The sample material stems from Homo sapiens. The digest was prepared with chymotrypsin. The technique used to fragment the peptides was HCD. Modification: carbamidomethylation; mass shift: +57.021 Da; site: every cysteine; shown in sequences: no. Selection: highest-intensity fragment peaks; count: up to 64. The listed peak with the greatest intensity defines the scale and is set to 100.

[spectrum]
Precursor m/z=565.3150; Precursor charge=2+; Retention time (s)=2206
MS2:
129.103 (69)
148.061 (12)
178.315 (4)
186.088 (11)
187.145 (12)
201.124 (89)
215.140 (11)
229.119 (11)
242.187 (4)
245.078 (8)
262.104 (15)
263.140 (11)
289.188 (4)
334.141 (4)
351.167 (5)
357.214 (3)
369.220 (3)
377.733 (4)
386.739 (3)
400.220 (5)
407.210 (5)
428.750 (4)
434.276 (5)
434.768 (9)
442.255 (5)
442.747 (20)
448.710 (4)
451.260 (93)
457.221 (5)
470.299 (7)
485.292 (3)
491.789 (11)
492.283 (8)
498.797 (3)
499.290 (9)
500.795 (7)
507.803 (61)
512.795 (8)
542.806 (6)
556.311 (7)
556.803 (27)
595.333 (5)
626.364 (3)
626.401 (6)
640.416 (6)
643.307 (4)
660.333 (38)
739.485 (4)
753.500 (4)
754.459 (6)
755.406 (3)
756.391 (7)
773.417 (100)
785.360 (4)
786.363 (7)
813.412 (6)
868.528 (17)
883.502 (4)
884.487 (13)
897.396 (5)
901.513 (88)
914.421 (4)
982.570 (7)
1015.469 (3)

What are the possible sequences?
DIKIRLENE, 0.99

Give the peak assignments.
mz,ion
148.061,y1
201.124,a2
229.119,b2
242.187,internal IK
245.078,y2-NH3
262.104,y2
357.214,b3
434.768,b7++
442.255,y7-H2O++
442.747,y7-NH3++
451.260,y7++
470.299,b4
491.789,b8++
498.797,y8-H2O++
499.290,y8-NH3++
507.803,y8++
556.311,p-H2O++
556.803,p-NH3++
626.401,b5
643.307,y5-NH3
660.333,y5
739.485,b6
755.406,y6-H2O
756.391,y6-NH3
773.417,y6
868.528,b7
883.502,y7-H2O
884.487,y7-NH3
901.513,y7
982.570,b8

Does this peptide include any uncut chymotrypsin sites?
Total missed: 1 (after L6).